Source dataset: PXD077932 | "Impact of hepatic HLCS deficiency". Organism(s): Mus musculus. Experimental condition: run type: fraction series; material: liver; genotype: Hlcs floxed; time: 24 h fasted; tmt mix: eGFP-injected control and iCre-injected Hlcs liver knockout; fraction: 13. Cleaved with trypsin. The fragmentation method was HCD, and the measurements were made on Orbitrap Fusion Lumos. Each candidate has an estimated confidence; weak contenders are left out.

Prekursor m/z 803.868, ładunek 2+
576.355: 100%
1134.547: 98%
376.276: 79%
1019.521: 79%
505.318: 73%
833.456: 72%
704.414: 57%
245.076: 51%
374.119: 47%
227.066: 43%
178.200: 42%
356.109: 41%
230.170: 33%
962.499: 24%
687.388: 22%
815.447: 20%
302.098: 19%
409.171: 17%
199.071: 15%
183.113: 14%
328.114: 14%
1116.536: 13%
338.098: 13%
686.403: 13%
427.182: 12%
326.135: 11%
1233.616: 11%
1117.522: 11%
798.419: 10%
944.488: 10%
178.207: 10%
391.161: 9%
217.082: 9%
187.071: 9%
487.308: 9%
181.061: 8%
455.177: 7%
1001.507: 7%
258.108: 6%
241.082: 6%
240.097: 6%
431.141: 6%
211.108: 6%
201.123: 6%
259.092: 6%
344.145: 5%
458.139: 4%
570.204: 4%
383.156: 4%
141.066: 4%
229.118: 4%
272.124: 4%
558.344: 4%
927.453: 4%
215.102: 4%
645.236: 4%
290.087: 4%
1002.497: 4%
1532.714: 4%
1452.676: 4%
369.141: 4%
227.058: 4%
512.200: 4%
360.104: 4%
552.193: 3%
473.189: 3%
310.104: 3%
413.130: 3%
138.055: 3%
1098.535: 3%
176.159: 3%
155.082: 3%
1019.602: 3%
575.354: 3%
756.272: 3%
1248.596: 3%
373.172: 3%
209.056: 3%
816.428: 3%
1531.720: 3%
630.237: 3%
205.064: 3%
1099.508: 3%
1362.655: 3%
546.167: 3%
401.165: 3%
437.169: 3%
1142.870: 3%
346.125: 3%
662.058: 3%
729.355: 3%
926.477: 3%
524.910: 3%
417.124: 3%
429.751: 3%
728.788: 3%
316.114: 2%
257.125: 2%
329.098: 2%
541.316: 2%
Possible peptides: {"EDEVDGEEQAEK(tmt)": "99%"}
Elemental formula: C62[13C]4H104N15[15N]O30
Share of listed intensity explained: 79%
Cleavages seen: 10 of 11
Measured neutral mass: 1605.721 Da
Order not shown by the fragments: E1-D2
Peaks accounted for: 187.07 -> internal-GE | 201.12 -> internal-EV-CO | 211.11 -> internal-EV-H2O | 215.10 -> internal-VD | 217.08 -> a2 | 227.07 -> b2-H2O | 229.12 -> internal-EV | 230.17 -> whole tag | 240.10 -> internal-EQ-H2O | 241.08 -> internal-EE-H2O | 245.08 -> b2 | 258.11 -> internal-EQ | 259.09 -> internal-EE | 272.12 -> internal-VDG | 302.10 -> internal-DGE | 316.11 -> internal-GEE | 326.14 -> internal-DEV-H2O | 344.15 -> internal-DEV | 346.13 -> a3 | 356.11 -> b3-H2O | 374.12 -> b3 | 376.28 -> y1 | 401.17 -> internal-EVDG | 431.14 -> internal-DGEE | 455.18 -> b4-H2O | 473.19 -> b4 | 487.31 -> y2-H2O | 505.32 -> y2 | 558.34 -> y3-H2O | 570.20 -> b5-H2O | 576.36 -> y3 | 645.24 -> b6 | 686.40 -> y4-H2O | 687.39 -> y4-NH3 | 704.41 -> y4 | 756.27 -> b7-H2O | 815.45 -> y5-H2O | 816.43 -> y5-NH3 | 833.46 -> y5 | 944.49 -> y6-H2O | 962.50 -> y6 | 1001.51 -> y7-H2O | 1002.50 -> y7-NH3 | 1019.52 -> y7 | 1116.54 -> y8-H2O | 1117.52 -> y8-NH3 | 1134.55 -> y8 | 1233.62 -> y9 | 1362.66 -> y10